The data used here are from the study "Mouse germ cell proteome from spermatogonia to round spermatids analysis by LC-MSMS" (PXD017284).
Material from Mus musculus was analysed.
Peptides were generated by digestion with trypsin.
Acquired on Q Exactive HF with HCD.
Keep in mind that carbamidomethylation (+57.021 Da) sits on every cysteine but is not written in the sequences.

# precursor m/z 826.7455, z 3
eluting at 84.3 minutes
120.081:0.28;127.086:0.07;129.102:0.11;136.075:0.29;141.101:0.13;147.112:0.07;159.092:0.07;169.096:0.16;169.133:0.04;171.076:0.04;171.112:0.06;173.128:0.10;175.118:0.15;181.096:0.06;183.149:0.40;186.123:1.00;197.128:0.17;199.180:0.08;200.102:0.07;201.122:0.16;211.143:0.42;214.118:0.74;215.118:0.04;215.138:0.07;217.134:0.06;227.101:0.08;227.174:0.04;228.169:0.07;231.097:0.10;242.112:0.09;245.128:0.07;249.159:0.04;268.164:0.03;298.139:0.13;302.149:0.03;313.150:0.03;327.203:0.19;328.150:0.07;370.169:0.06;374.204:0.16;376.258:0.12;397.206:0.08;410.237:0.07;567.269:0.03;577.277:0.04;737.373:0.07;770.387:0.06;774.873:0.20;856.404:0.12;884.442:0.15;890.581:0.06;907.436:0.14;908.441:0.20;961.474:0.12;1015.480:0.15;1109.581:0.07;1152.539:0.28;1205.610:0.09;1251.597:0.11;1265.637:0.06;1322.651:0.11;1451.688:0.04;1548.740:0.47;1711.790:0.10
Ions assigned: 120.081: immonium F; 136.075: immonium Y; 171.112: AV internal; 175.118: y1; 183.149: PI-CO internal; 186.123: a2; 197.128: IT-H2O internal; 211.143: PI internal; 214.118: b2; 215.138: IT internal; 227.101: EP internal; 231.097: TE internal; 298.139: PEA internal; 327.203: b3; 328.150: TEP internal; 374.204: PIY internal; 397.206: PEAV internal; 410.237: b4-H2O; 567.269: y4; 737.373: y6; 774.873: y13++; 856.404: y14++; 884.442: y7; 961.474: y16++; 1015.480: y8; 1152.539: y9; 1251.597: y10; 1322.651: y11; 1451.688: y12; 1548.740: y13; 1711.790: y14
Best match: NVITEPIYPEAVHMFAVNMFR (very high)
Modified residues: none; Calculated monoisotopic mass: 2477.2236 Da; Intensity explained: 72%; Cleavages seen: 14 of 20; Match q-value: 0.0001; Protein: Serine/threonine-protein phosphatase 2A 56 kDa regulatory subunit gamma isoform (Ppp2r5c, Q60996); Residues: 85-105; Taxon: Mus musculus; Observed mass: 2477.215 Da; Order not shown by the fragments: N1-V2, T4-E5, P6-I7, A16-V17, N18-F20